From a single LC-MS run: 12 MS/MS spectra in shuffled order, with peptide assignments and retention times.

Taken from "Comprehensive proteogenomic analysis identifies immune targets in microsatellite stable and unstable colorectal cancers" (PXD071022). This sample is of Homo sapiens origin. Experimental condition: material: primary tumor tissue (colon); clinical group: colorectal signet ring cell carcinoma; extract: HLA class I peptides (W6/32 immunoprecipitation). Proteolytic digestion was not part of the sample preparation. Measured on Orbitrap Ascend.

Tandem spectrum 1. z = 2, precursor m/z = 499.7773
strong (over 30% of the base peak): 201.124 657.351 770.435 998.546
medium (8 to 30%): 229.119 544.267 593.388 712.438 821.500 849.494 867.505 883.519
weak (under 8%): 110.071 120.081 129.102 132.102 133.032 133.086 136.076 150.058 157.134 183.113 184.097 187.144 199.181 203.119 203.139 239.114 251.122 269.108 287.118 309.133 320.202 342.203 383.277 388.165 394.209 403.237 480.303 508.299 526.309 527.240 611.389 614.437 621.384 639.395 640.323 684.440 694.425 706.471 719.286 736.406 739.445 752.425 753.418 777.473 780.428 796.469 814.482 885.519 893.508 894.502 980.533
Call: DLLIRTHM
Est. probability: 0.99
Could also be: none found
Identified fragments:
110.071 immonium H
150.058 y1
201.124 a2
229.119 b2
239.114 TH internal
269.108 y2-H2O
287.118 y2
342.203 b3
383.277 LIR internal
388.165 y3
508.299 IRTH internal
527.240 y4-NH3
544.267 y4
611.389 b5
640.323 y5-NH3
657.351 y5
684.440 a6
694.425 b6-H2O
712.438 b6
752.425 y6-H2O
770.435 y6
821.500 a7
849.494 b7
883.519 y7
998.546 precursor
tR = 65.7 min

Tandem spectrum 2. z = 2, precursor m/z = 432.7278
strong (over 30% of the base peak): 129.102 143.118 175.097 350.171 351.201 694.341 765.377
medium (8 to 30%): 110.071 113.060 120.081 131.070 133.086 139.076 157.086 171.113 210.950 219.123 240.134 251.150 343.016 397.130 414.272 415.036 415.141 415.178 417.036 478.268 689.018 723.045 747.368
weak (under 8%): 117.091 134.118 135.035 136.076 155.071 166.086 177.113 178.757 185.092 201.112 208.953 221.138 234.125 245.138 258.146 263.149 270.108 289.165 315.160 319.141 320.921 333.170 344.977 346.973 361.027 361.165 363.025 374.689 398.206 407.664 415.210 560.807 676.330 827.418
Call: VASEKPSF
Est. probability: 0.99
Could also be: none found
Identified fragments:
120.081 immonium F
143.118 a2
166.086 y1
171.113 b2
240.134 b3-H2O
258.146 b3
350.171 y3
478.268 y4
676.330 y6-H2O
694.341 y6
747.368 y7-H2O
765.377 y7
tR = 35.6 min

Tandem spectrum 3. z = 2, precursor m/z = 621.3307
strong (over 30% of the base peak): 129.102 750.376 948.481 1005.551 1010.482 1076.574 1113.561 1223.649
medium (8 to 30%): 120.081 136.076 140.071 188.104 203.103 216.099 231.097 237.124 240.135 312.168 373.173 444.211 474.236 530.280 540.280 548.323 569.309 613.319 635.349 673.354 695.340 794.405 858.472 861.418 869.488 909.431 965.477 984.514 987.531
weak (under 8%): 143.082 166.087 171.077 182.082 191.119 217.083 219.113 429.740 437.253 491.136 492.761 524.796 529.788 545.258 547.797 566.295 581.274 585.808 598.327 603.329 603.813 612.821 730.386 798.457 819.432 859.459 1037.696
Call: KEDATKGKFAF
Est. probability: 0.99
Could also be: none found
Identified fragments:
120.081 immonium F
166.087 y1
219.113 y2-H2O
237.124 y2
240.135 b2-H2O
373.173 b3
429.740 b8²⁺
444.211 b4
492.761 y9²⁺
529.788 b10-H2O²⁺
530.280 b10-NH3²⁺
545.258 b5
569.309 y5
612.821 precursor-NH3²⁺
673.354 b6
798.457 y7
858.472 b8
869.488 y8
984.514 y9
987.531 b9-H2O
1005.551 b9
1076.574 b10
1113.561 y10
tR = 45.3 min

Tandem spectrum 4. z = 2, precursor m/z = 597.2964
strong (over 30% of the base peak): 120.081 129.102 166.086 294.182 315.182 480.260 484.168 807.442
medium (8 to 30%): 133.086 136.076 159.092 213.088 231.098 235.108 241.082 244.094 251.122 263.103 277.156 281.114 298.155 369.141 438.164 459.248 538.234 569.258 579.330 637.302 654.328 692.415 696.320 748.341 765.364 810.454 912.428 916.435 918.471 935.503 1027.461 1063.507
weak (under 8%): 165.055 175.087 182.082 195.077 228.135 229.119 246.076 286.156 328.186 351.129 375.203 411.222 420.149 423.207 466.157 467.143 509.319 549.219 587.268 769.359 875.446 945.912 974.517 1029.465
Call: EEQDLVWKF
Est. probability: 0.99
Could also be: none found
Identified fragments:
120.081 immonium F
159.092 immonium W
166.086 y1
229.119 DL internal
231.098 a2
241.082 b2-H2O
244.094 QD internal
277.156 y2-NH3
286.156 VW internal
294.182 y2
315.182 WK internal
328.186 DLV internal
369.141 b3-H2O
459.248 y7-H2O²⁺
480.260 y3
484.168 b4-H2O
579.330 y4
692.415 y5
696.320 b6-H2O
807.442 y6
918.471 y7-NH3
935.503 y7
tR = 99.2 min

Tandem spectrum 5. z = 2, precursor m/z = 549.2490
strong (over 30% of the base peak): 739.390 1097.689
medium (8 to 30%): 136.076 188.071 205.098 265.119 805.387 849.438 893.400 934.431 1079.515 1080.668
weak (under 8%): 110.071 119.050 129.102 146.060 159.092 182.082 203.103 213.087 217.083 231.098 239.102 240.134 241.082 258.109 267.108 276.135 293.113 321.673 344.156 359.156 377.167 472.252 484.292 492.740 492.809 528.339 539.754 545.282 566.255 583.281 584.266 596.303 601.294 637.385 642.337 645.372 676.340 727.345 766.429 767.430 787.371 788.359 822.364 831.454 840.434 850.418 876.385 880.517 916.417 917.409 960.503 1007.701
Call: YEEKTGNAW
Est. probability: 0.99
Could also be: none found
Identified fragments:
136.076 immonium Y
159.092 immonium W
205.098 y1
265.119 a2
276.135 y2
293.113 b2
344.156 TGNA internal
676.340 y6
787.371 y7-H2O
788.359 y7-NH3
805.387 y7
822.364 b7
893.400 b8
916.417 y8-H2O
917.409 y8-NH3
934.431 y8
tR = 41.1 min

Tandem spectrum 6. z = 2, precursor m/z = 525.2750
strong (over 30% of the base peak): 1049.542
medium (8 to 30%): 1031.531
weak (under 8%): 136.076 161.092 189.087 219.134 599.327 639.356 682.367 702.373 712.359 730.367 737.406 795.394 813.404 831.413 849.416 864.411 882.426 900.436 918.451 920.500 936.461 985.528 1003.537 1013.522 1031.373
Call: EGRQKMTSL
Est. probability: 0.99
Could also be: none found
Identified fragments:
219.134 y2
599.327 b5
702.373 a6
712.359 b6-H2O
730.367 b6
813.404 b7-H2O
831.413 b7
900.436 b8-H2O
918.451 b8
920.500 y8
1049.542 precursor
tR = 26.5 min

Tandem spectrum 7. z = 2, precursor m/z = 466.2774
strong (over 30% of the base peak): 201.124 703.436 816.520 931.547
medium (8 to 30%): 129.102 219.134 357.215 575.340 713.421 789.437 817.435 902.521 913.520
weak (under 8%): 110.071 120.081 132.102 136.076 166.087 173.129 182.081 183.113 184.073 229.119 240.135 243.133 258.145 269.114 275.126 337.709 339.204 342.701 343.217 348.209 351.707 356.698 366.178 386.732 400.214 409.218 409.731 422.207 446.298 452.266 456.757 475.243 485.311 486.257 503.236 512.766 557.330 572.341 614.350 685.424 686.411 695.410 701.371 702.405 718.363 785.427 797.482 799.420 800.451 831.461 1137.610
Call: DLKEKVSL
Est. probability: 0.99
Could also be: none found
Identified fragments:
132.102 y1
201.124 a2
219.134 y2
229.119 b2
240.135 KE-H2O internal
258.145 KE internal
339.204 b3-H2O
343.217 y6-H2O²⁺
348.209 b6-H2O²⁺
357.215 b3
446.298 y4
485.311 KEKV internal
486.257 b4
557.330 y5-H2O
575.340 y5
614.350 b5
685.424 y6-H2O
686.411 y6-NH3
695.410 b6-H2O
703.436 y6
713.421 b6
800.451 b7
816.520 y7
931.547 precursor
tR = 49.5 min

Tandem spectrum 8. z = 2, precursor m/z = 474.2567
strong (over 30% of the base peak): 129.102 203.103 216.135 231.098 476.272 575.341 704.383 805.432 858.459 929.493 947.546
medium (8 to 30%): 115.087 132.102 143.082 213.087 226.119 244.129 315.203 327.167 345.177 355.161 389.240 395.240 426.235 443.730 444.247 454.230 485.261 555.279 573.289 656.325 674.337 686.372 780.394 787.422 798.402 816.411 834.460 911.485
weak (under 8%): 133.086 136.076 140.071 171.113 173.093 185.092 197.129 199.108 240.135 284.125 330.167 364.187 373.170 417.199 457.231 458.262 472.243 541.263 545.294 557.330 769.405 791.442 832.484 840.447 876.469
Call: AATEVSKEL
Est. probability: 0.99
Could also be: none found
Identified fragments:
115.087 a2
132.102 y1
143.082 b2
173.093 AT internal
203.103 TE-CO internal
213.087 TE-H2O internal
216.135 a3
226.119 b3-H2O
231.098 TE internal
244.129 b3
315.203 VSK internal
330.167 TEV internal
345.177 a4
355.161 b4-H2O
373.170 b4
389.240 y3
417.199 TEVS internal
444.247 a5
454.230 b5-H2O
458.262 y4-H2O
472.243 b5
476.272 y4
541.263 b6-H2O
557.330 y5-H2O
575.341 y5
686.372 y6-H2O
704.383 y6
787.422 y7-H2O
798.402 b8-H2O
805.432 y7
816.411 b8
858.459 y8-H2O
876.469 y8
tR = 37.3 min

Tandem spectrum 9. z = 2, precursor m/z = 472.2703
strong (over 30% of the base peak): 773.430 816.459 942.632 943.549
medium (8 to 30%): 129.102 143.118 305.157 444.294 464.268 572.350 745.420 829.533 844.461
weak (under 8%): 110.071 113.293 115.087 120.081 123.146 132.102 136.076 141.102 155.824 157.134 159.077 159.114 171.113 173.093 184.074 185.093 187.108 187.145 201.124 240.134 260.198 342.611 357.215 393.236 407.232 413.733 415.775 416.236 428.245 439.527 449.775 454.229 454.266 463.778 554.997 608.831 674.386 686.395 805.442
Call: VASNQGRVL
Est. probability: 0.99
Could also be: none found
Identified fragments:
132.102 y1
143.118 a2
171.113 b2
240.134 b3-H2O
413.733 y8-H2O²⁺
444.294 y4
572.350 y5
686.395 y6
773.430 y7
844.461 y8
tR = 28.7 min

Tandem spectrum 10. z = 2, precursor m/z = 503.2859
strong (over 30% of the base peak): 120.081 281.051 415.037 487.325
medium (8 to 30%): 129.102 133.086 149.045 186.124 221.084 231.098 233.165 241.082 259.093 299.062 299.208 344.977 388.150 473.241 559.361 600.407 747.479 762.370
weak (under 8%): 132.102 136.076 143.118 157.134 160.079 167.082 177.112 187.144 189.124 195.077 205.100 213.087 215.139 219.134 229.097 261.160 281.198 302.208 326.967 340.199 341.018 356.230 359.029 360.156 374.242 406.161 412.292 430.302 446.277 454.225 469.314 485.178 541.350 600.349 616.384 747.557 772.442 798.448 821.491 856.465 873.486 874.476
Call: EEFIGKIGI
Est. probability: 0.99
Could also be: none found
Identified fragments:
120.081 immonium F
132.102 y1
186.124 GK internal
189.124 y2
231.098 a2
233.165 FI-CO internal
241.082 b2-H2O
259.093 b2
261.160 FI internal
299.208 IGK internal
302.208 y3
356.230 GKIG internal
374.242 y7²⁺
388.150 b3-H2O
406.161 b3
412.292 y4-H2O
430.302 y4
446.277 FIGK internal
487.325 y5
600.407 y6
747.479 y7
856.465 b8-H2O
874.476 b8
Probably co-isolated: MTTAFIHAL (2+), giving y3 340.199, y5 600.349, y7 772.442, y8 873.486
tR = 88.1 min

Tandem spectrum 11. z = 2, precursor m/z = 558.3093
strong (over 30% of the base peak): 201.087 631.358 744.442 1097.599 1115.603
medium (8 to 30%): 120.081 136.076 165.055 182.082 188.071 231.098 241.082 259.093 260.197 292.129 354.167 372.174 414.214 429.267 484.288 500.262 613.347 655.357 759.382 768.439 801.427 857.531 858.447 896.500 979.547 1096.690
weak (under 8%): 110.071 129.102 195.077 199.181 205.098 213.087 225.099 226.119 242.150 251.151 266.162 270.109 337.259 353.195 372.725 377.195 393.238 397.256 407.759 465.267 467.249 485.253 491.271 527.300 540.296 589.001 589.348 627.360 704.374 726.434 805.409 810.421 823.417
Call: EELLFSHKL
Est. probability: 0.99
Could also be: none found
Identified fragments:
110.071 immonium H
120.081 immonium F
231.098 a2
241.082 b2-H2O
259.093 b2
260.197 y2
353.195 SHK internal
354.167 b3-H2O
372.174 b3
372.725 y6²⁺
397.256 y3
429.267 y7²⁺
467.249 b4-H2O
484.288 y4
485.253 LFSH internal
500.262 FSHK internal
613.347 y5-H2O
631.358 y5
726.434 y6-H2O
744.442 y6
857.531 y7
tR = 75.3 min

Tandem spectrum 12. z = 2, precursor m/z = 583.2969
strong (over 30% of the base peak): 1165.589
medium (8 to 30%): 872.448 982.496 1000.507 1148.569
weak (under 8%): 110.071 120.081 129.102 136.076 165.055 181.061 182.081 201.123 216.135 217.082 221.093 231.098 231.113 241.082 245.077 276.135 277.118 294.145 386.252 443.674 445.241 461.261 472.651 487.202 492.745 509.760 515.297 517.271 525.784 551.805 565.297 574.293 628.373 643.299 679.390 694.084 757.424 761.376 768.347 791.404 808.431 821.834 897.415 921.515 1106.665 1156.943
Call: DEIERTKQF
Est. probability: 0.99
Could also be: none found
Identified fragments:
120.081 immonium F
217.082 a2
245.077 b2
276.135 y2-H2O
277.118 y2-NH3
294.145 y2
386.252 RTK internal
461.261 y7²⁺
487.202 b4
515.297 ERTK internal
517.271 y8-NH3²⁺
525.784 y8²⁺
574.293 precursor-H2O²⁺
643.299 b5
679.390 y5
791.404 y6-NH3
808.431 y6
872.448 b7
921.515 y7
982.496 b8-H2O
1000.507 b8
1165.589 precursor
tR = 35.9 min